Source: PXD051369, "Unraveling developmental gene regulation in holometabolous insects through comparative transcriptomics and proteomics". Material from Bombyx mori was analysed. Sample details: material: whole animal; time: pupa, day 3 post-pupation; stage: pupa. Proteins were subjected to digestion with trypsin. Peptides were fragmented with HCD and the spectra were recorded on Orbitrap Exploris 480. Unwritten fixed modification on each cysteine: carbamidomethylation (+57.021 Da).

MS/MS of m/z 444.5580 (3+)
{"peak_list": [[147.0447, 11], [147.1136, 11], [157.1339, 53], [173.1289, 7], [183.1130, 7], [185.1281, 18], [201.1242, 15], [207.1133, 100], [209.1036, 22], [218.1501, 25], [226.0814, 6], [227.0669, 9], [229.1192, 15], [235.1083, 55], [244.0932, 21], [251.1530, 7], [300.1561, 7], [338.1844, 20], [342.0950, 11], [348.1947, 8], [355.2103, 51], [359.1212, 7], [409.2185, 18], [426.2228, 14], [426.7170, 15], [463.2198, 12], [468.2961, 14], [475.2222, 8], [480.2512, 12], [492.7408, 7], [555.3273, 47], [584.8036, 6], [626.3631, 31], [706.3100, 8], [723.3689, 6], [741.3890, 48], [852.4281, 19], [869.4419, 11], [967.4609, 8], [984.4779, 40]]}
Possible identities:
1. YALDQDASLHAK, 99%
Modified residues: none; Chemical formula: C58H90N16O20; Monoisotopic mass: 1330.6517 Da; Bonds covered: 11 of 11; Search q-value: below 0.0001; From protein: Voltage-dependent anion-selective channel protein 3 (101739703, A0A8R2APP9); Protein positions: 308-319; Observed mass: 1330.652 Da
What each peak is: y1 147.1136; y2 218.1501; y3 355.2103; y4 468.2961; y5 555.3273; y6 626.3631; y7 741.3890; y8 869.4419; y9 984.4779; y9++ 492.7408; y11++ 584.8036; b2 235.1083; b3 348.1947; b4 463.2198; b6 706.3100; y2-NH3 201.1242; y3-NH3 338.1844; y8-NH3 852.4281; y8-H2O++ 426.2228; y8-NH3++ 426.7170; y9-NH3 967.4609; a2 207.1133; int(AL-CO) 157.1339; int(AL) 185.1281; int(HA) 209.1036; int(LD) 229.1192; int(DQ) 244.0932; int(LH) 251.1530; int(ALD) 300.1561; int(DQD) 359.1212; int(ASLH) 409.2185